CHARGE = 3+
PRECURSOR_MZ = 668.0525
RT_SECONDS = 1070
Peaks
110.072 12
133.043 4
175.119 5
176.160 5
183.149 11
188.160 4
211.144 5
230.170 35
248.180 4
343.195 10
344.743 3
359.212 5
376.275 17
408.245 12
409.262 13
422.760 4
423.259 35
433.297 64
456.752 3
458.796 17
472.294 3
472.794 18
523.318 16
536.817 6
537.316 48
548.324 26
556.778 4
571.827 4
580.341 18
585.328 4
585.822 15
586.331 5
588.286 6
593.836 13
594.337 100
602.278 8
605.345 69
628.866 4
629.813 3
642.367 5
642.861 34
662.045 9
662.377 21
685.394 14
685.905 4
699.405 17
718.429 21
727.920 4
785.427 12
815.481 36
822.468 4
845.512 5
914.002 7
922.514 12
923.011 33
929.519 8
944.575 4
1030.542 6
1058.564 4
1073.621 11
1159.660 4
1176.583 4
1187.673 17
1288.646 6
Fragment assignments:
376.275 → y1+ +K[TMT6plex]
433.297 → y2+ +G
548.324 → y3+ +D
605.345 → y4+ +G
718.429 → y5+ +L
815.481 → y6+ +P
408.245 → y6++
929.519 → y7+ +N
1058.564 → y8+ +E
822.468 → y11++ +K[TMT6plex]EV
359.212 → b1+ +[TMT6plex]-E
845.512 → b3+ +K[TMT6plex]E
423.259 → b3++
944.575 → b4+ +V
472.794 → b4++
1073.621 → b5+ +E
537.316 → b5++
1187.673 → b6+ +N
594.337 → b6++
642.861 → b7++ +P
699.405 → b8++ +L
727.920 → b9++ +G
785.427 → b10++ +D
456.752 → y7-NH3++
585.328 → b6-H2O++
585.822 → b6-NH3++
662.045 → p-H2O+++
662.377 → p-NH3+++
183.149 → PL-CO internal
211.144 → PL internal
230.170 → tag ion
Interpretation: [TMT6plex]-EK[TMT6plex]EVENPLGDGK[TMT6plex] (0.99)
Mods: a TMT 6/10/11-plex tag on the N-terminus, a TMT 6/10/11-plex tag on K2 and a TMT 6/10/11-plex tag on K12
Molecular formula: C79[13C]12H151N18[15N]3O28
Error: +0.3 ppm
Species: Gallus gallus

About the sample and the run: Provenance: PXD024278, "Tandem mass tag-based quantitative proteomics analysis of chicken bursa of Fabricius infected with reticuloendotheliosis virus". The sample was sourced from Gallus gallus. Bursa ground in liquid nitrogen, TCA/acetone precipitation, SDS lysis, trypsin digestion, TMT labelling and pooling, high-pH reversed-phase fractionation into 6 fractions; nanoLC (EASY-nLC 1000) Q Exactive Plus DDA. Sample conditions: strain: specific-pathogen-free chicken; material: bursa of Fabricius; fraction: 5. Protease for the digest: trypsin. The mass spectrometer used was Q Exactive Plus, with HCD as the fragmentation method.